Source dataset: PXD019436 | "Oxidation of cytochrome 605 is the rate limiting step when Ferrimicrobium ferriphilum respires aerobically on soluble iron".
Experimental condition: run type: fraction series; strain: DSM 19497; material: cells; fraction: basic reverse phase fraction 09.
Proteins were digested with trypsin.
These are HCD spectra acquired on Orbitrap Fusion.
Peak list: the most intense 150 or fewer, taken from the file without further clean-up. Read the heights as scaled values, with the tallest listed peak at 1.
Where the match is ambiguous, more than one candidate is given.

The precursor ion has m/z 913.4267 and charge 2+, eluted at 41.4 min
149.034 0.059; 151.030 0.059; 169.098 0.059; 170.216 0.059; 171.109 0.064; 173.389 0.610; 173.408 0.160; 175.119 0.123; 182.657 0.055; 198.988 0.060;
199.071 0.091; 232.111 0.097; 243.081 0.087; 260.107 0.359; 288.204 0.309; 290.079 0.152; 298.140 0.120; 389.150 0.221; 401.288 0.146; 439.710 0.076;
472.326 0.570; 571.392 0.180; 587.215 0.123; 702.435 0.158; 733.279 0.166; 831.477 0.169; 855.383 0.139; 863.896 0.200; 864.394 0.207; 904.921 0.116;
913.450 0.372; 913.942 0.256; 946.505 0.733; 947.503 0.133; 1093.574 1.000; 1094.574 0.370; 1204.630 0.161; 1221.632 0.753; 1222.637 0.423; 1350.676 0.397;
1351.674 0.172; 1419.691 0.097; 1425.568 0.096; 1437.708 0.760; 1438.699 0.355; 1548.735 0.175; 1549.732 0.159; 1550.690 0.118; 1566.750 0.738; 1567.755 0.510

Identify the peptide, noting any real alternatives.
VC(cam)ESEQFDEMVAILR [99%]

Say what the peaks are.
175.119 y1, 232.111 a2, 260.107 b2, 288.204 y2, 290.079 internal C(cam)E, 389.150 b3, 401.288 y3, 472.326 y4, 571.392 y5, 587.215 b5-H2O, 702.435 y6, 733.279 b6, 831.477 y7, 855.383 y14-NH3(2+), 863.896 y14(2+), 864.394 y14(2+) iso1, 904.921 prec-NH3(2+), 946.505 y8, 947.503 y8 iso1, 1093.574 y9, 1094.574 y9 iso1, 1221.632 y10, 1222.637 y10 iso1, 1350.676 y11, 1351.674 y11 iso1, 1419.691 y12-H2O, 1425.568 b12, 1437.708 y12, 1438.699 y12 iso1, 1548.735 y13-H2O, 1549.732 y13-H2O iso1, 1566.750 y13, 1567.755 y13 iso1

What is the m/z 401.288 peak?
At m/z 401.288 the ion is y3, which denotes the last 3 residues (ILR), charge 1+.

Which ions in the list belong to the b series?
b2, b3, b6 and b12.

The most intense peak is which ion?
For m/z 1093.574, the assignment is y9: the last 9 residues (FDEMVAILR), charge 1+.

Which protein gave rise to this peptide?
L-lysine--8-amino-7-oxononanoate transaminase (bioK1, A0A0D8FYE0), residues 429 to 443.